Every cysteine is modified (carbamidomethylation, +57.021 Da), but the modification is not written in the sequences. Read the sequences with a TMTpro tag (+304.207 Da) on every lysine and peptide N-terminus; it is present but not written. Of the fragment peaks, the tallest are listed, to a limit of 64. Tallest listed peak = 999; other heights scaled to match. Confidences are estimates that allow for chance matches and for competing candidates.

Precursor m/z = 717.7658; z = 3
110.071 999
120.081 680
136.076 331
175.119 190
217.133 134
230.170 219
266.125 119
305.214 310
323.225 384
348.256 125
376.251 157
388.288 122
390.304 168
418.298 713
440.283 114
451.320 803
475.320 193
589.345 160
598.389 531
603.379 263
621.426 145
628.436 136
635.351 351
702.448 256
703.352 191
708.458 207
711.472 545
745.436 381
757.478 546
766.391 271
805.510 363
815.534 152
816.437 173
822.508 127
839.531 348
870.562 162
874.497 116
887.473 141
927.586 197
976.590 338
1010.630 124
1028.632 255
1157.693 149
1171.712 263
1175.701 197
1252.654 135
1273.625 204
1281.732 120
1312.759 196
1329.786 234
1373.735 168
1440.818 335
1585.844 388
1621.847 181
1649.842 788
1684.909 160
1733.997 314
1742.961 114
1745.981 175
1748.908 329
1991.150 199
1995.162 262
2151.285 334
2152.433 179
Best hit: LPLELGTFHQLFK - very strong, 99%
PTMs: only the fixed ones; Elemental formula: C91[13C]14H165N19[15N]4O24; Intensity explained: 50%; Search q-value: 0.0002; From protein: Sacsin (Sacs, D4A1D3); Position in protein: 3838-3850; Species: Rattus norvegicus; Observed mass: 2150.276 Da
Assignments: 110.071 [Imm-H] | 120.081 [Imm-F] | 266.125 [HQ internal] | 305.214 [cleaved tag] | 390.304 [a1] | 418.298 [b1] | 451.320 [y1] | 598.389 [y2] | 628.436 [b3] | 711.472 [y3] | 757.478 [b4] | 822.508 [y4-NH3] | 839.531 [y4] | 870.562 [b5] | 927.586 [b6] | 976.590 [y5] | 1010.630 [b7-H2O] | 1028.632 [b7] | 1157.693 [b8-H2O] | 1175.701 [b8] | 1281.732 [y8] | 1312.759 [b9] | 1440.818 [b10] | 1733.997 [y12] | 2151.285 [precursor]

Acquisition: The sample material stems from Rattus norvegicus. Conditions of this sample: material: hippocampus; time: young adult (8 weeks old at start); tmt mix: ethanol gavage and water gavage rats; fraction: 23. The protein sample was treated with trypsin for digestion. The measurements were made on Q Exactive HF.